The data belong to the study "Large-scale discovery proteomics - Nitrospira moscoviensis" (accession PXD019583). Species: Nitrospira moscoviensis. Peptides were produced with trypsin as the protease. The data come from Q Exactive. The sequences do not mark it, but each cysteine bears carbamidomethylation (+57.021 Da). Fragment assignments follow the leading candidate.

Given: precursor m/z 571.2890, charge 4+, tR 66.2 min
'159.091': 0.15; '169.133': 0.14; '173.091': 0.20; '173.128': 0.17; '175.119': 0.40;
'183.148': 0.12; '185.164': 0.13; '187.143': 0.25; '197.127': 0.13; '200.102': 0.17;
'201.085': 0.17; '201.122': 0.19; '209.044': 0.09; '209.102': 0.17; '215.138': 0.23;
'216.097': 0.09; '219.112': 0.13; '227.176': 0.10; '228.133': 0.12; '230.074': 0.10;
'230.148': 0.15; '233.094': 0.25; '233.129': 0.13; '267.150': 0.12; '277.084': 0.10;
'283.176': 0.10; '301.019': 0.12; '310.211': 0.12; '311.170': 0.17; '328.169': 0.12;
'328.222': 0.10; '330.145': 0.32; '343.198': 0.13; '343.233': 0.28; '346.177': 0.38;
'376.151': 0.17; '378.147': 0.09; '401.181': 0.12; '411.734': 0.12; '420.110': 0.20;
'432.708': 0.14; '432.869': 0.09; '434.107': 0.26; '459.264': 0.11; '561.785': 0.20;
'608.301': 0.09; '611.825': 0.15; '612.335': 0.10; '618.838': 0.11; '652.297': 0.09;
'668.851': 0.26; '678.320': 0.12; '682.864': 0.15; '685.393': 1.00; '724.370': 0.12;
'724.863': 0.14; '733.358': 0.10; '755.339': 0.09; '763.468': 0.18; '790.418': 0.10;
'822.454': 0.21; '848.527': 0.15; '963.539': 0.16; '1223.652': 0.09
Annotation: 175.119 y1 +R | 685.393 y6 | 343.198 y6++ | 822.454 y7 +H | 411.734 y7++ | 561.785 y10++ +NDA | 668.851 y12++ +TL | 216.097 b3 +AGS | 724.370 y13-H2O++ | 724.863 y13-NH3++ | 311.170 b4-H2O | 376.151 VEM[Oxidation] internal
Proposed peptide: AGSIVEM[Oxidation]IETLNDAHPGLKDR [90%]
Mods: oxidation on M7
Theoretical neutral mass: 2281.1372 Da
Precursor mass error: -4.5 ppm
Explained intensity: 28%
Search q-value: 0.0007
Order not shown by the fragments: A1-S3, I4-E9, T10-L11, N12-A14, P16-D20